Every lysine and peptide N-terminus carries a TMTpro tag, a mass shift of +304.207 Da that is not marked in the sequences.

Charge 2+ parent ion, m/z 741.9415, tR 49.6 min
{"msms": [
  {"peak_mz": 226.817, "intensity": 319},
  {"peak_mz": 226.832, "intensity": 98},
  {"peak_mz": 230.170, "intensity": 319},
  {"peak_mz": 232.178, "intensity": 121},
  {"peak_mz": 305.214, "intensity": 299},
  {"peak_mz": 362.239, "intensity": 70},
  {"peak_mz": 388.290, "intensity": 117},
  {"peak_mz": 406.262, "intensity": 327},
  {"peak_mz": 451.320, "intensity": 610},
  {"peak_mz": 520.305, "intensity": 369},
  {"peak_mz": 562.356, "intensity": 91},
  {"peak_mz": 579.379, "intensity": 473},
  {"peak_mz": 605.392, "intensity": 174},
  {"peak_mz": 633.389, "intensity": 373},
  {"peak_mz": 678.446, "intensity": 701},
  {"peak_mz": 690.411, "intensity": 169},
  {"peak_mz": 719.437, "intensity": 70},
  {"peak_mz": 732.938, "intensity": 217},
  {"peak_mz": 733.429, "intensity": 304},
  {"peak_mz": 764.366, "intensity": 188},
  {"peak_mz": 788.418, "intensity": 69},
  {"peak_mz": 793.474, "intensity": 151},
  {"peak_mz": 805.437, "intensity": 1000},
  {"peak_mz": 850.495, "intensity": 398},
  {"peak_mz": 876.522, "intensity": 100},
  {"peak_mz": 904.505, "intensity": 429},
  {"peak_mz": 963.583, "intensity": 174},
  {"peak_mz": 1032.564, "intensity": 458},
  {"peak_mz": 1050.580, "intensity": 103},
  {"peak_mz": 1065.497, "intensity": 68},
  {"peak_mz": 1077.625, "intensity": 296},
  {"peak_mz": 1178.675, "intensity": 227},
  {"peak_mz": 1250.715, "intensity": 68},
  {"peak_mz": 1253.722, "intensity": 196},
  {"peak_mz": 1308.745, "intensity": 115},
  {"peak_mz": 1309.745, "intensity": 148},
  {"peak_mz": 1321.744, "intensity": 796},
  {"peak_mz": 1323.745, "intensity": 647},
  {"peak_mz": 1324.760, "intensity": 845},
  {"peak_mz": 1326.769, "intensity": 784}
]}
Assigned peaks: 305.214 is cleaved tag; 406.262 is b1; 451.320 is y1; 520.305 is b2; 562.356 is y2-NH3; 579.379 is y2; 605.392 is a3; 633.389 is b3; 678.446 is y3; 690.411 is b4; 732.938 is p-H2O++; 733.429 is p-NH3++; 788.418 is b5-NH3; 793.474 is y4; 805.437 is b5; 850.495 is y5; 904.505 is b6; 963.583 is y6; 1032.564 is b7; 1077.625 is y7
Sequence: TNLGDVQK - 0.99
Modified residues: only the fixed ones
Formula: C52[13C]14H113N13[15N]4O20
Precursor error: -1.0 ppm
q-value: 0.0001
From protein: ATP-binding protein of ABC transporter (gldA, Q6MP43)
Location: 120-127
Precursor neutral mass: 1481.868 Da

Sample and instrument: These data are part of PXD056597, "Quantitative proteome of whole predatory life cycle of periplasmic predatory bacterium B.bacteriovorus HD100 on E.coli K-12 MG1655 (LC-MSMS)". Derived from Bdellovibrio bacteriovorus HD100. The peptides result from digestion with trypsin. Which instrument? Orbitrap Fusion Lumos.